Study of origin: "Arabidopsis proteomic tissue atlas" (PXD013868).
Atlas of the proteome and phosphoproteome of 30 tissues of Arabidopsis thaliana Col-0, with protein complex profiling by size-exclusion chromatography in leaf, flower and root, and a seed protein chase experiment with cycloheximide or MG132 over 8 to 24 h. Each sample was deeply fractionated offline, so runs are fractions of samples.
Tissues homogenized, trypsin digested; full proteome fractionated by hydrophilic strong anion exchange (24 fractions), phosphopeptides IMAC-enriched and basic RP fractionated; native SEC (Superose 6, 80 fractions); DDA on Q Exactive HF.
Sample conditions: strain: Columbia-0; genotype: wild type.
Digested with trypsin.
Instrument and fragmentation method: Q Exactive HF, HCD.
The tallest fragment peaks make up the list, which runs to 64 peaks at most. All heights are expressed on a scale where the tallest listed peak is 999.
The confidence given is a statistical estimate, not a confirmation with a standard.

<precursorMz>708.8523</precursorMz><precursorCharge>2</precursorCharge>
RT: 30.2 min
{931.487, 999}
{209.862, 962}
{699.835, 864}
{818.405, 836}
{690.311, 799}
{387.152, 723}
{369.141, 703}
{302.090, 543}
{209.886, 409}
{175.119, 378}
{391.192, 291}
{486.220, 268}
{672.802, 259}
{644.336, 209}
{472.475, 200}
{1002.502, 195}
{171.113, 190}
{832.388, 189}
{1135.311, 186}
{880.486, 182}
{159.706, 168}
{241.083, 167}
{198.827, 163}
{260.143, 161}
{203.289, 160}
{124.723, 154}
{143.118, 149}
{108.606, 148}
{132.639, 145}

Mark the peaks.
175.119 = y1, 241.083 = b2-H2O, 369.141 = b3-H2O, 387.152 = b3, 486.220 = b4, 644.336 = y10²⁺, 690.311 = y5, 818.405 = y6, 931.487 = y7

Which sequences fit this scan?
#1 EEQVLKEEQER - 99%

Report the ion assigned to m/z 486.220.
The peak at m/z 486.220 is assigned to b4, which represents the first 4 residues (EEQV), charge 1+.

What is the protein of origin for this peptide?
E3 ubiquitin-protein ligase PRT1 (PRT1, Q8LBL5), residues 95 to 105; the same sequence is also encoded elsewhere (other genes: 3).

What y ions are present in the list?
y1, y5, y6, y7 and y10.